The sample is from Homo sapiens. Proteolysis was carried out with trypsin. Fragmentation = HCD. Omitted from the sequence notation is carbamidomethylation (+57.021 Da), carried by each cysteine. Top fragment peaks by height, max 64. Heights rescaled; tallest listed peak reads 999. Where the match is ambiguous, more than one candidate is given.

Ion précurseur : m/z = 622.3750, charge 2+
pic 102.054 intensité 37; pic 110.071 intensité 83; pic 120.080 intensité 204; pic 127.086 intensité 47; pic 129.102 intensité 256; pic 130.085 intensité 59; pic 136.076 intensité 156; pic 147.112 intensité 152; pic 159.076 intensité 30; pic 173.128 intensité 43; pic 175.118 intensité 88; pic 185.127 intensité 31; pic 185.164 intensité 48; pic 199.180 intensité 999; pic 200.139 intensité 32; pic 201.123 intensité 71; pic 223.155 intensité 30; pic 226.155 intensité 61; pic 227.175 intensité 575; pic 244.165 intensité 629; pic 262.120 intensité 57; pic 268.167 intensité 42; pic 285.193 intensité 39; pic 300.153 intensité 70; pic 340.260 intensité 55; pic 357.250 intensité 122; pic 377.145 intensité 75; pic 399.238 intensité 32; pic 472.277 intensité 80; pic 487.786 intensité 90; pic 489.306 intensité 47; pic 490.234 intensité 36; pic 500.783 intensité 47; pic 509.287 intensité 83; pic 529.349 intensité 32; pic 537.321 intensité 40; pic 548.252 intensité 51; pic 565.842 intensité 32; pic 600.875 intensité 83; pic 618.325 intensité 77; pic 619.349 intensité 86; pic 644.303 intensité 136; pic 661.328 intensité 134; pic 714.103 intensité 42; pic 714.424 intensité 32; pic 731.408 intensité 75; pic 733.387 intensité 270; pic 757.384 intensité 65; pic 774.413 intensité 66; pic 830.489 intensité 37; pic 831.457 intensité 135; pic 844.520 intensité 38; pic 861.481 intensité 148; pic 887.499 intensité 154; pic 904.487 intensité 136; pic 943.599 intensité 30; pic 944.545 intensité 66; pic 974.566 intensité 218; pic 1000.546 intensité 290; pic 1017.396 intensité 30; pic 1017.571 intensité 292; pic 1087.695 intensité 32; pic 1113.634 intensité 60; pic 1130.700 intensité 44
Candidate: IIIK[Carbamyl]NFDIPK
Probability: 60%
Other candidates: [Carbamyl]-IIIKNFDIPK (prob. 40%)
Peak identities for the leading candidate:
199.18  a2
244.17  y2
227.18  b2
1017.57  y8
1000.55  y8-NH3
733.39  y6
129.10  y1-H2O
120.08  imm. F
887.50  b7
147.11  y1
904.49  y7
357.25  y3
619.35  y5
509.29  y8++
472.28  y4
377.15  NFD internal
226.16  y2-H2O
1113.63  y9-NH3
130.09  y1-NH3
262.12  NF internal
340.26  b3
285.19  IK[Carbamyl] internal
399.24  IK[Carbamyl]N internal